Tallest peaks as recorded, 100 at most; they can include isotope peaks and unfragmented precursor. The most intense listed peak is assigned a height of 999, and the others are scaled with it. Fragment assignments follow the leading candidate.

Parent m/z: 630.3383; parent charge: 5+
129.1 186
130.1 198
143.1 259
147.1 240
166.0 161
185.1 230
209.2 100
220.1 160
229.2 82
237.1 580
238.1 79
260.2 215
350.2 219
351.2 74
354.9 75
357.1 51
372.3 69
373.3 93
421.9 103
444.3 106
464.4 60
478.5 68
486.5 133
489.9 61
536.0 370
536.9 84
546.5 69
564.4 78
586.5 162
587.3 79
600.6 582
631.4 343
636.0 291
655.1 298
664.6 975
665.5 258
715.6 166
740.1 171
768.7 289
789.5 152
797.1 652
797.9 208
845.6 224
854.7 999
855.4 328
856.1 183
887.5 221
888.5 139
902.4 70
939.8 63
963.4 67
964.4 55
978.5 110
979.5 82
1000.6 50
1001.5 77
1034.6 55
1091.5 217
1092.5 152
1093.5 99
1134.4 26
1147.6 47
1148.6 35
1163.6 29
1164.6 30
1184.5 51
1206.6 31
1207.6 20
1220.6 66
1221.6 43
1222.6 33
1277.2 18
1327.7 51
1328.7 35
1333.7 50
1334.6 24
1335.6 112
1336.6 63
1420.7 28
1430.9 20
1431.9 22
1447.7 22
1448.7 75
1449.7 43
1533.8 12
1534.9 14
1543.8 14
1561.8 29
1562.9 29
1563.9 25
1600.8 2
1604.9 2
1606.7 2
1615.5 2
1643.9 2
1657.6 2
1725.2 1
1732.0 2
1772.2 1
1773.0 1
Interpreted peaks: 129.1 (y1-H2O); 130.1 (y1-NH3); 147.1 (y1); 209.2 (a2); 237.1 (b2); 260.2 (y2); 350.2 (b3); 351.2 (b3 13C); 373.3 (y3); 421.9 (b8 2+); 478.5 (b9 2+); 536.0 (b10 2+); 600.6 (b11 2+); 636.0 (b12 2+); 655.1 (y10 2+); 664.6 (b13 2+); 740.1 (y12 2+); 768.7 (y13 2+); 797.1 (y14 2+); 845.6 (y15-H2O 2+); 854.7 (y15 2+); 855.4 (b18-H2O 2+ or b18-NH3 2+); 939.8 (y17 2+); 1327.7 (b13); 1328.7 (b13 13C)
Top candidate: VHLLNAHGLDEAGIDGGGIFREFLNELLK - near certain
Molecular formula: C142H223N39O42 | Theoretical neutral mass: 3146.6513 Da | Precursor error: +1.2 ppm | Matched intensity: 56% | Backbone bonds with an ion: 16 of 28 | Source protein: Ubiquitin-protein ligase E3C (UBE3C, Q15386) | Position in protein: 754-782 | Order not shown by the fragments: V1-H2, L4-G8, G18-I19, F20-E26

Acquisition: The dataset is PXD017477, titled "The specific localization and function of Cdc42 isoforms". Organism: Homo sapiens. Experimental condition: strain: HEK; material: cell lysate; extract: GFP-Trap immunoprecipitation, on-bead trypsin/LysC digest; time: 2 days after transfection. The peptides come from proteins digested with trypsin. The spectra come from Orbitrap Fusion, and fragmentation was by HCD. Fragments were measured at unit resolution, so match them within 0.5 m/z.